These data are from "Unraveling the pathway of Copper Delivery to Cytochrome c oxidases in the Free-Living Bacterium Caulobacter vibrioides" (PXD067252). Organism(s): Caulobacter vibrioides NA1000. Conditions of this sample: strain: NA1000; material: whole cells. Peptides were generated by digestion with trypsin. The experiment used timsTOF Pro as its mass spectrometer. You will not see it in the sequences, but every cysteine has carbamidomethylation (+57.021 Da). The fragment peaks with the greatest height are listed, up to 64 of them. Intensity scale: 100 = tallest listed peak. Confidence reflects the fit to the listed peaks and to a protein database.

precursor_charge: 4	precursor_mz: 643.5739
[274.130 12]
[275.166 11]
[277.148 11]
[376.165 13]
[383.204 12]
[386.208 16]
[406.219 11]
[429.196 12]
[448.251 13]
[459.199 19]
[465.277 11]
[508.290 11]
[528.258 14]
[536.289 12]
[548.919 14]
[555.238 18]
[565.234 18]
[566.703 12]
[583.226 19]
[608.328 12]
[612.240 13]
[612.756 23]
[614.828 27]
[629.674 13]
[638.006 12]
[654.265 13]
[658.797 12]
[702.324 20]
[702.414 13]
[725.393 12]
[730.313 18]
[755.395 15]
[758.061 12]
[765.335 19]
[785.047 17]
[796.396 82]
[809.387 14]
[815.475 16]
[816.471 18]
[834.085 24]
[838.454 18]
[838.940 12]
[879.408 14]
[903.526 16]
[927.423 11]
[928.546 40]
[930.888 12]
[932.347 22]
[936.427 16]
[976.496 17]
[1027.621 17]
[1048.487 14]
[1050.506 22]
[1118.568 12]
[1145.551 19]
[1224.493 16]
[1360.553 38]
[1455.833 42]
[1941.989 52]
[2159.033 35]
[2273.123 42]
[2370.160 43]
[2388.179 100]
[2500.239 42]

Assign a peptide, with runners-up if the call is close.
1. ALDLGCHEGYPGHHVLNALLEQK: 99%

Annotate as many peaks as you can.
y2: 275.166
y7: 815.475
y8: 928.546
y9: 1027.621
y13: 1455.833
y15²⁺: 838.454
y17: 1941.989
y19: 2159.033
y20³⁺: 758.061
y21³⁺: 796.396
y22: 2500.239
y22³⁺: 834.085
y3-H2O: 386.208
y21-NH3: 2370.160
b17-NH3²⁺: 927.423

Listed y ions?
y2, y7, y8, y9, y13, y15, y17, y19, y20, y21 and y22.

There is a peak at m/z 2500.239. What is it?
The peak at m/z 2500.239 belongs to y22, i.e. the last 22 residues (LDLGCHEGYPGHHVLNALLEQK), charge 1+.

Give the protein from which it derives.
DUF885 domain-containing protein (CCNA_03382, A0A0H3CCY9), residues 246 to 268.